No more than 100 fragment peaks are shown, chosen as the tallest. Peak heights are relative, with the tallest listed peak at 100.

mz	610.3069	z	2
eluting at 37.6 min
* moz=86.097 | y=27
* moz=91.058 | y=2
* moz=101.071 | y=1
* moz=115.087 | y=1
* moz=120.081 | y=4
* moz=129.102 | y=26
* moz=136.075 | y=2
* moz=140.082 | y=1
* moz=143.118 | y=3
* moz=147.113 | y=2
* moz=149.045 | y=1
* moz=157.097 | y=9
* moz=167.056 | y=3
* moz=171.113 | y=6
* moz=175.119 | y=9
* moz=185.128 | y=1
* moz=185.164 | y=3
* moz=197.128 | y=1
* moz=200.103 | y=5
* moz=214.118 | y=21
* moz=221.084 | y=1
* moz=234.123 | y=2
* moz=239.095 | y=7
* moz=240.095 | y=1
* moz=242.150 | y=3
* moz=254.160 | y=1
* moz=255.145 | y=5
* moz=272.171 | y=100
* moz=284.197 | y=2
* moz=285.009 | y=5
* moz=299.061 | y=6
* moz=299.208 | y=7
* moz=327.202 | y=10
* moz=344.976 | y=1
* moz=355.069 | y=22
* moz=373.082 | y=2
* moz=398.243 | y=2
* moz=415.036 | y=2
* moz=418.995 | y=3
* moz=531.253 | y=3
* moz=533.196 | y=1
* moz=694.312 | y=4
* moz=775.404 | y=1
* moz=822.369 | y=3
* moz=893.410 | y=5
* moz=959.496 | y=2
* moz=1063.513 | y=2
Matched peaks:
175.119: y1
272.171: y2
531.253: y5
694.312: y6
822.369: y7
893.410: y8
1063.513: y10
157.097: b1
214.118: b2
327.202: b3
398.243: b4
254.160: y2-H2O
255.145: y2-NH3
129.102: a1
299.208: a3
143.118: int(GL-CO)
171.113: int(GL)
185.128: int(LA)
200.103: int(AQ)
242.150: int(GLA)
86.097: immonium L/I
101.071: immonium Q
136.075: immonium Y
Peptide: (carb)-IGLAQYSGDPR (prob. 0.99)
Formula: C52H82N16O18
From protein: Collagen alpha-1(XIV) chain (COL14A1, Q05707)
Residues: 197-207
Residues the ladder does not order: S7-D9

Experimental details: The sample comes from Homo sapiens. Proteins were cut into peptides with trypsin. Ions fragmented via HCD.